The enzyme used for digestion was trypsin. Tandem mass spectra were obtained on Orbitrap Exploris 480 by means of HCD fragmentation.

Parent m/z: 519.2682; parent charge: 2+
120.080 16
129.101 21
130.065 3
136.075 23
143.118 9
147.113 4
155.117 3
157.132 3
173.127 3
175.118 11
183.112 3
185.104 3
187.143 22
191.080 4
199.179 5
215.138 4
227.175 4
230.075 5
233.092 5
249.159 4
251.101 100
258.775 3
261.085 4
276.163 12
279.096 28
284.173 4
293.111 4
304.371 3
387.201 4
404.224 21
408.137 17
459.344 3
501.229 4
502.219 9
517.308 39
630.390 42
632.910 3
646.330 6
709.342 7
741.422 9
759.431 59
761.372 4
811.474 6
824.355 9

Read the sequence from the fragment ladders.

For precursor m/z 519.2682 and charge 2+: neutral mass 1036.522 Da.

Reading from the C-terminal end, the y series starts at water plus a proton (19.018):
y1 175.118: +156.100 = R
y2 276.163: +101.045 = T
y3 404.224: +128.061 = Q
y4 517.308: +113.084 = L/I
y5 630.390: +113.082 = L/I
y6 759.431: +129.041 = E
Step from the final y ion to the whole peptide (MH+): 278.10 = a gap that could be D + Y, or F + M

We read the b series from the N-terminus, starting from a proton (1.007):
b2 279.096: +278.089 = a gap that could be D + Y, or M + M(+15.99)
b3 408.137: +129.041 = E

Putting the steps together: [278.089 Da]ELLQTR. This is not a full sequence. Any L could be I.

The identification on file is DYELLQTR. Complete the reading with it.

278.089 = DY (calculated 278.090)
Whole peptide: calculated 1036.519 Da, measured 1036.522.

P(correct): 0.99
Peak assignments: imm. Y 136.075 | y1 175.118 | LL-CO internal 199.179 | LL internal 227.175 | a2 251.101 | b2-H2O 261.085 | y2 276.163 | b2 279.096 | YE internal 293.111 | y3-NH3 387.201 | y3 404.224 | b3 408.137 | y4 517.308 | y5 630.390 | y6-H2O 741.422 | y6 759.431